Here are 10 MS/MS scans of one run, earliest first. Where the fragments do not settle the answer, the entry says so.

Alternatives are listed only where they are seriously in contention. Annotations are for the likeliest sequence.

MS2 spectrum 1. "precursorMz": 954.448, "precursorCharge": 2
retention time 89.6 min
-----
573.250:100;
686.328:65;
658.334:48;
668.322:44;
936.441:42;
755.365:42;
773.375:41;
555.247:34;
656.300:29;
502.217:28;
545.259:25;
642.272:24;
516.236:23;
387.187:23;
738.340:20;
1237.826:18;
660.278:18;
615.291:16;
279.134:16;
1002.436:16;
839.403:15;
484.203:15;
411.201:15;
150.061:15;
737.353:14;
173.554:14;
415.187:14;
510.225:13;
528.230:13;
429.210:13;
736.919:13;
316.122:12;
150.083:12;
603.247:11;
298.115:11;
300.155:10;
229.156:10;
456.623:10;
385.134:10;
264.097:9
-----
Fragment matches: no assignments
Peptide call: not identified

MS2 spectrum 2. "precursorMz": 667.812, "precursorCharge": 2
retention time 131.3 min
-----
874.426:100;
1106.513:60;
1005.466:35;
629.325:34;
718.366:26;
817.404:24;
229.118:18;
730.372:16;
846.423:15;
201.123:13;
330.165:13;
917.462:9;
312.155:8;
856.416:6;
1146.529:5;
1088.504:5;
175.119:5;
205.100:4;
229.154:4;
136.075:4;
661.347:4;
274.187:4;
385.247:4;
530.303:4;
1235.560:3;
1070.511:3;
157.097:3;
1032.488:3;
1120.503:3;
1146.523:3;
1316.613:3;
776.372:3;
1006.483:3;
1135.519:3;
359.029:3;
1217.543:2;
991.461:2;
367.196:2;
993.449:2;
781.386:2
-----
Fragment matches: y1 = 175.119, y2 = 274.187, y5 = 629.325, y6 = 730.372, y7 = 817.404, y8 = 874.426, y9 = 1005.466, y10 = 1106.513, y11 = 1235.560, b2 = 229.118, b3 = 330.165, y8-H2O = 856.416, y10-H2O = 1088.504, y11-H2O = 1217.543, b3-H2O = 312.155, a2 = 201.123
Peptide call: VETMGSTPEEVR - 0.90
Calculated mass: 1333.6184 Da
Backbone bonds with an ion: 9 of 11
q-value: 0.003
Stretches of unproven order: P8-E10

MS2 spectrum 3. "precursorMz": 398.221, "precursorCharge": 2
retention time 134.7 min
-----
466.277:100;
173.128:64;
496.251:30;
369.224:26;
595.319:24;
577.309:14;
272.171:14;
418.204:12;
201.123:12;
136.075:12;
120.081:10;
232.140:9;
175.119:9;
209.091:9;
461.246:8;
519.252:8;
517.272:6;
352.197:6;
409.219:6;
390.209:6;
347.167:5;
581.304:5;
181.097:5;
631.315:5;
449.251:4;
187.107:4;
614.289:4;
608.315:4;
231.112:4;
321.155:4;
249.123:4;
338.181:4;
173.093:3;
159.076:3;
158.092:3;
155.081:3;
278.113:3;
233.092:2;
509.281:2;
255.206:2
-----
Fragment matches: y1 = 175.119, y2 = 272.171, y3 = 369.224, y4 = 466.277, y5 = 595.319, b2 = 201.123, y1-NH3 = 158.092, y3-NH3 = 352.197, y4-NH3 = 449.251, y5-H2O = 577.309, a2 = 173.128
Peptide call: SIEPPPR - 0.90
Calculated mass: 794.4287 Da
Backbone bonds with an ion: 5 of 6
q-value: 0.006
Stretches of unproven order: S1-I2

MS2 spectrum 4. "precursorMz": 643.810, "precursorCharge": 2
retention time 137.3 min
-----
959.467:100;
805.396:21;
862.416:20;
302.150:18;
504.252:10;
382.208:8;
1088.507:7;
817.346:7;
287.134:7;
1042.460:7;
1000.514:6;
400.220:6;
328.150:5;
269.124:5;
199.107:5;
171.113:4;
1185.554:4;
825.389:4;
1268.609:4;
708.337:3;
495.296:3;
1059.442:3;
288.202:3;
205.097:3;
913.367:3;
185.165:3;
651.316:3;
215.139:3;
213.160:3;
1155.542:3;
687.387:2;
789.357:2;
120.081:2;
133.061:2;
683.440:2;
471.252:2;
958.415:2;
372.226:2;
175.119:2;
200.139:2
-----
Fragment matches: y1 = 175.119, y6 = 504.252, y7 = 651.316, y8 = 708.337, y9 = 805.396, y10 = 862.416, y11 = 959.467, y12 = 1088.507, y13 = 1185.554, b2 = 199.107, b3 = 328.150, a2 = 171.113, int(GF) = 205.097, int(PGF) = 302.150, Imm-F = 120.081
Peptide call: TPEPGPGFGGGASR - 0.99
Calculated mass: 1285.6051 Da
Backbone bonds with an ion: 9 of 13
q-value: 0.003
Stretches of unproven order: G9-S13

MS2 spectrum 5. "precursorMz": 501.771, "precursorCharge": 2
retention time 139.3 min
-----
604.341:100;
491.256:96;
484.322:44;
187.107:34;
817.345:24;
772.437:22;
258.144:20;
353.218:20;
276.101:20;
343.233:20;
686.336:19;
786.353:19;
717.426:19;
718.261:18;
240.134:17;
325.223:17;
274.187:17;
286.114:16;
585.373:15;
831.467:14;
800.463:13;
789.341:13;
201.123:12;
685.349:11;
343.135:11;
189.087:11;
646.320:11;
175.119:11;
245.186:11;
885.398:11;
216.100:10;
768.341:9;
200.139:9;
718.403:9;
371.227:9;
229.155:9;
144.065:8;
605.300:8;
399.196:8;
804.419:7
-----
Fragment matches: y1 = 175.119, y5 = 491.256, y6 = 604.341, y7 = 717.426, y8 = 831.467, b3 = 286.114, b4 = 399.196
Peptide call: GNNLIGTTGR - 0.90
Calculated mass: 1001.5254 Da
Backbone bonds with an ion: 5 of 9
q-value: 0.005
Stretches of unproven order: G1-N2, G6-G9

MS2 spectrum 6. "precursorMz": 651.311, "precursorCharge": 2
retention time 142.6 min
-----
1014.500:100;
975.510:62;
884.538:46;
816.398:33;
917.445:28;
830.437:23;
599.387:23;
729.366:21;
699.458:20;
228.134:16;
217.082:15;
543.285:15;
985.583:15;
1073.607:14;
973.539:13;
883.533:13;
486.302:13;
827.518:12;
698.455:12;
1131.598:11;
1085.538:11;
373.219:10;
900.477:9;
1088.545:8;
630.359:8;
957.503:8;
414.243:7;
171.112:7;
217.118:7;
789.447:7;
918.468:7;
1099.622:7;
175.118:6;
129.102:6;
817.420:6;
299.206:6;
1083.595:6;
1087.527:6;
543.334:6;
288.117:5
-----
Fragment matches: y1 = 175.118, y4 = 414.243, y5 = 543.285, y6 = 729.366, y7 = 816.398, y8 = 917.445, y9 = 1014.500, y10 = 1085.538, b2 = 217.082, b3 = 288.117
Peptide call: TDAPTSWEAAPR - 0.99
Calculated mass: 1300.6048 Da
Backbone bonds with an ion: 8 of 11
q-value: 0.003
Stretches of unproven order: T1-D2, A9-P11

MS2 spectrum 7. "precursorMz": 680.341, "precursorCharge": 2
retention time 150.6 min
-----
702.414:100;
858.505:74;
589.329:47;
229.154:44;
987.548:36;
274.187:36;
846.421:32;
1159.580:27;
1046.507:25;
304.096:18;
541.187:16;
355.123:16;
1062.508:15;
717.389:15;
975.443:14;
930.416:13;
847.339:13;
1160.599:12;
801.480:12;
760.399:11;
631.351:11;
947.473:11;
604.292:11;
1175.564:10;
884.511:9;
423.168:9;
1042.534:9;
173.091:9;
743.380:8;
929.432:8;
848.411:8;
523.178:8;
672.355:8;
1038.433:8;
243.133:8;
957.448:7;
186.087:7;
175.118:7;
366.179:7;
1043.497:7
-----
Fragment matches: y1 = 175.118, y2 = 274.187, y5 = 589.329, y6 = 702.414, y7 = 801.480, y8 = 858.505, y9 = 987.548, b4-H2O = 355.123, b6-H2O = 541.187, a2 = 173.091
Peptide call: EAGDEGVISIDVR - 0.99
Calculated mass: 1358.6678 Da
Backbone bonds with an ion: 7 of 12
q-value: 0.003
Stretches of unproven order: E1-D4, S9-D11

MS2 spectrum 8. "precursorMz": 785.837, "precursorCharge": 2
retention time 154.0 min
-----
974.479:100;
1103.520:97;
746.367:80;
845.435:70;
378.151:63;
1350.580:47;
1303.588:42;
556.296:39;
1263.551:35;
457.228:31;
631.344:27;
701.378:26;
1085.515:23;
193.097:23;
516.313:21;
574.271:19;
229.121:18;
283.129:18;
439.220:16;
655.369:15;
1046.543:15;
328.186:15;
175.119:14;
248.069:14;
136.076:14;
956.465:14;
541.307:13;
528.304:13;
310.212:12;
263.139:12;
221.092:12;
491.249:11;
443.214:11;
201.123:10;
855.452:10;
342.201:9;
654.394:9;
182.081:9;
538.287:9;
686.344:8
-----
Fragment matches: y1 = 175.119, y4 = 516.313, y5 = 631.344, y6 = 746.367, y7 = 845.435, y8 = 974.479, y9 = 1103.520, y10 = 1263.551, y11 = 1350.580, b2 = 221.092, y8-H2O = 956.465, y9-H2O = 1085.515, a2 = 193.097, int(SC[Carbamidomethyl]) = 248.069, int(DLL) = 342.201, int(VDDL) = 443.214, int(DDLL) = 457.228, Imm-Y = 136.076
Peptide call: GYSC[Carbamidomethyl]EEVDDLLDR - 0.99
Calculated mass: 1569.6617 Da
Backbone bonds with an ion: 9 of 12
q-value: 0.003
Stretches of unproven order: G1-Y2, L10-D12

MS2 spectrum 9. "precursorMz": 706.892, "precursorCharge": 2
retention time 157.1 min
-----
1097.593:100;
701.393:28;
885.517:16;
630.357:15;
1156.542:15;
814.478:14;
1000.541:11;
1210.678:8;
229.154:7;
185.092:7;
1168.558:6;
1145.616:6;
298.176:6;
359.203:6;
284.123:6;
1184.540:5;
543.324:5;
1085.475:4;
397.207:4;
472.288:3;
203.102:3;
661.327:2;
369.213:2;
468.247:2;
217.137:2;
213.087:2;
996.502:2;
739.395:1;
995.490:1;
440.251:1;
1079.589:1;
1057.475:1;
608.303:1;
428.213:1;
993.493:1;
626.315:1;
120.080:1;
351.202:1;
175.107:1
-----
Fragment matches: y3 = 359.203, y4 = 472.288, y5 = 543.324, y6 = 630.357, y7 = 701.393, y7++ = 351.202, y8 = 814.478, y9 = 885.517, y10 = 1000.541, y11 = 1097.593, y12 = 1210.678, b2 = 203.102, y11-H2O = 1079.589, b2-H2O = 185.092, b3-H2O = 298.176, a2 = 175.107, int(PD) = 213.087, int(PDA) = 284.123, int(SALP) = 369.213, int(LPDA) = 397.207, int(PDALA) = 468.247
Peptide call: TTLPDALASALPSR - 0.99
Calculated mass: 1411.7671 Da
Backbone bonds with an ion: 10 of 13
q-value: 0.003
Stretches of unproven order: P12-R14

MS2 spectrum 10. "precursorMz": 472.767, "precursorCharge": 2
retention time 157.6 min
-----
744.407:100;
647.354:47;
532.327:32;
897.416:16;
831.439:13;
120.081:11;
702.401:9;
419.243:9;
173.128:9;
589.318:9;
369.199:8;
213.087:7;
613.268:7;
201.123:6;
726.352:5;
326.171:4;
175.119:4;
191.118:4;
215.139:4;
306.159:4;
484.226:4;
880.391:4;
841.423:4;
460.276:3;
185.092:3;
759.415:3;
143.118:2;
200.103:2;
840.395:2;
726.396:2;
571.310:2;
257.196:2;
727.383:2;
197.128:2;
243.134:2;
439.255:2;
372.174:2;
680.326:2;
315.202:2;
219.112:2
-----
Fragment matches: y1 = 175.119, y2 = 306.159, y3 = 419.243, y4 = 532.327, y5 = 647.354, y6 = 744.407, y7 = 831.439, b2 = 201.123, y6-H2O = 726.396, y6-NH3 = 727.383, a2 = 173.128, int(SP) = 185.092, int(PD) = 213.087, int(PDL) = 326.171, int(PDLL) = 439.255
Peptide call: LSPDLLMR - 0.99
Calculated mass: 943.5161 Da
Backbone bonds with an ion: 7 of 7
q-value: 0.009
Stretches of unproven order: none

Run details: Organism(s): Schaalia odontolytica. The study asks how association with the ultrasmall epibiont Saccharibacteria (TM7) changes its host bacterium Schaalia odontolytica XH001 and its ability to induce periodontal inflammation. Cell wall proteomes of XH001 cultures with and without the TM7 epibiont (5 biological replicates each) were compared by nanoLC-MS/MS. Cells grown 24 h in BHI; SDS boiling, freeze-thaw and washes to purify cell walls; mutanolysin release of cell wall proteins; FASP trypsin digestion; C18 cleanup; nanoLC-MS/MS on Orbitrap Fusion. The sample: material: cell wall; medium: brain heart infusion (BHI) broth; time: 24 h growth; extract: mutanolysin-released cell wall proteins. The digesting enzyme was trypsin. Acquisition instrument: Orbitrap Fusion.